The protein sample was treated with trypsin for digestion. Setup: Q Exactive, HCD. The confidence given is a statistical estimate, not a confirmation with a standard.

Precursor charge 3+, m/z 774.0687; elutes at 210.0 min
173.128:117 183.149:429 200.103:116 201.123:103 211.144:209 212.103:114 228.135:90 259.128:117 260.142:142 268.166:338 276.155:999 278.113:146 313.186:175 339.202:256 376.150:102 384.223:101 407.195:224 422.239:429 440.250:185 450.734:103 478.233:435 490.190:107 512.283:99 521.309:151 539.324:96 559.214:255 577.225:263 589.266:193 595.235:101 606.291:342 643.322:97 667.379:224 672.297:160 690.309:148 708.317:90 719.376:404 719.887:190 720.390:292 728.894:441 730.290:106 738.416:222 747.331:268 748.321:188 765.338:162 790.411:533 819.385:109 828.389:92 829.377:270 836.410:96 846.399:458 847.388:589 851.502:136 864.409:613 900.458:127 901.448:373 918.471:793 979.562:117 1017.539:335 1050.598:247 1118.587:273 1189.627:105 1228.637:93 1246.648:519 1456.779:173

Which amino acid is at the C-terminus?
Glutamate, i.e. E.

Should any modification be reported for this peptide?
None to report.

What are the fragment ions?
173.128 [internal-SL-28], 183.149 [internal-PI-28], 200.103 [internal-QA], 201.123 [internal-SL], 211.144 [internal-PI], 228.135 [internal-VQ], 259.128 [y2-17], 260.142 [internal-MK], 268.166 [internal-PIG], 276.155 [y2], 278.113 [internal-YN], 313.186 [internal-QAI], 339.202 [internal-PIGA], 376.150 [b3-18], 384.223 [internal-AIQA], 407.195 [y3], 440.250 [internal-PIGAT], 450.734 [y8-18^2], 478.233 [y4], 490.190 [b4-18], 577.225 [b5-18], 589.266 [y5-17], 595.235 [b5], 606.291 [y5], 690.309 [b6-18], 708.317 [b6], 719.376 [y6], 719.887 [y14-18^2], 720.390 [y14-18^2 iso1], 728.894 [y14^2], 747.331 [b7-18], 748.321 [b7-17], 765.338 [b7], 790.411 [y7], 836.410 [a8], 846.399 [b8-18], 847.388 [b8-17], 864.409 [b8], 900.458 [y8-18], 901.448 [y8-17], 918.471 [y8], 1017.539 [y9], 1118.587 [y10], 1189.627 [y11], 1228.637 [y12-18], 1246.648 [y12], 1456.779 [y14]

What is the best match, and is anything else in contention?
- ETYNSLGVPIGATVQAIQAMKE - confident, 99%

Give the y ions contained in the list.
y2, y3, y4, y5, y6, y7, y8, y9, y10, y11, y12 and y14.

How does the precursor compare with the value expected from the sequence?
By calculation the m/z is 774.0666, which means an error of +2.7 ppm.

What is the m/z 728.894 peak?
m/z 728.894 corresponds to y14^2, i.e. the last 14 residues (PIGATVQAIQAMKE), charge 2+.

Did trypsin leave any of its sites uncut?
missed=1; after K21.